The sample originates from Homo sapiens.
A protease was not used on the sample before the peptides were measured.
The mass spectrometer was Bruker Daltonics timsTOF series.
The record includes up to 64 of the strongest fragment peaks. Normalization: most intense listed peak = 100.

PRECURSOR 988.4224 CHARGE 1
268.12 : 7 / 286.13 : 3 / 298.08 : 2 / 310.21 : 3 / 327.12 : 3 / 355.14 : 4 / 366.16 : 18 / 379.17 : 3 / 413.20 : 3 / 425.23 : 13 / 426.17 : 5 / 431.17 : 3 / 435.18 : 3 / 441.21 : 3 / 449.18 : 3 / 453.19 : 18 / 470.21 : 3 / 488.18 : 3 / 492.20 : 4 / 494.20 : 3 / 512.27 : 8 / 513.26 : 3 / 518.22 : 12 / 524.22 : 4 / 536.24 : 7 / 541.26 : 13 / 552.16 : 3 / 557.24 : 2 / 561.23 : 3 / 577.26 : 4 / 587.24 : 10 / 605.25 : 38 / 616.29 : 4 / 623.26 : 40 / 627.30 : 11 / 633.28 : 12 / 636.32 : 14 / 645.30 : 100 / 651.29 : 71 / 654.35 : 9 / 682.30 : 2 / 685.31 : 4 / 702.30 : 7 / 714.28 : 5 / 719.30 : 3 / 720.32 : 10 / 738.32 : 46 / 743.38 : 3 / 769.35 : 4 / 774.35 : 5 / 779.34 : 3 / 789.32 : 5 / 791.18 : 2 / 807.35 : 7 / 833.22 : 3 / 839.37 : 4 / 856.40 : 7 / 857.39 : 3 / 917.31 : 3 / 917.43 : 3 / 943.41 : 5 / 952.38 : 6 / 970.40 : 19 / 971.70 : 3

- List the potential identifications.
  SYSPTSPSY
Reliability: secure, 99%

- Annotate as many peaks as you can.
  366.16 is y3+, 453.19 is y4+, 651.29 is y6+, 738.32 is y7+, 435.18 is b4+, 623.26 is b6+, 720.32 is b7+, 807.35 is b8+, 633.28 is y6-H2O+, 518.22 is b5-H2O+, 605.25 is b6-H2O+, 702.30 is b7-H2O+, 789.32 is b8-H2O+, 779.34 is a8+, 970.40 is prec-H2O+

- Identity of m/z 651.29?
  m/z 651.29 = y6+; the last 6 residues (PTSPSY), charge 1+.

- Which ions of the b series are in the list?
  b4, b6, b7 and b8.

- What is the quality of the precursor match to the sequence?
  Calculation gives m/z 988.4258, hence an error of -3.5 ppm.